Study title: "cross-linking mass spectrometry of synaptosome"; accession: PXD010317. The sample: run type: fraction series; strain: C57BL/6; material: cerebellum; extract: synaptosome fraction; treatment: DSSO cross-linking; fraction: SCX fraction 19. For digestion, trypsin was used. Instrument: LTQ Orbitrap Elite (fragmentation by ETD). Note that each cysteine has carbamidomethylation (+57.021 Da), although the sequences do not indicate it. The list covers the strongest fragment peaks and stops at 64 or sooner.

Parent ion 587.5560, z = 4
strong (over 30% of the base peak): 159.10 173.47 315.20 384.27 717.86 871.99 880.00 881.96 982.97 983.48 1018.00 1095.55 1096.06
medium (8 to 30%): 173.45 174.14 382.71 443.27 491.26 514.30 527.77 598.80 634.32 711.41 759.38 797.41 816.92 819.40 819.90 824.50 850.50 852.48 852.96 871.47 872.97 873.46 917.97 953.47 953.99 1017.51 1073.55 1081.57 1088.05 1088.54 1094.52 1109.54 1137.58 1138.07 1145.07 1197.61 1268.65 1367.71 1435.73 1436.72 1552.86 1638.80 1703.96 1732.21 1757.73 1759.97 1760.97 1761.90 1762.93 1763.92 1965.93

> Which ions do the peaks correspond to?
z1	159.10
c1	174.14
z2	315.20
c3	384.27
z4	443.27
z10(2+)	491.26
z5	514.30
z13(2+)	598.80
z14(2+)	634.32
c6	711.41
z8	797.41
z17(2+)	819.40
z17(2+) M+1	819.90
c7	824.50
c18(2+)	917.97
c19(2+)	953.47
z20(2+)	982.97
c21(2+)	1017.51
c9	1081.57
z22(2+)	1088.05
z22(2+) M+1	1088.54
z12	1095.55
c13	1367.71
z17+H	1638.80

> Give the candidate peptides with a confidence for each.
RLPEPTLCPATGGSPEPGAAGRR (confidence 0.99)

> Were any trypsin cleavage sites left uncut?
Missed sites: 2, after R1 and R22.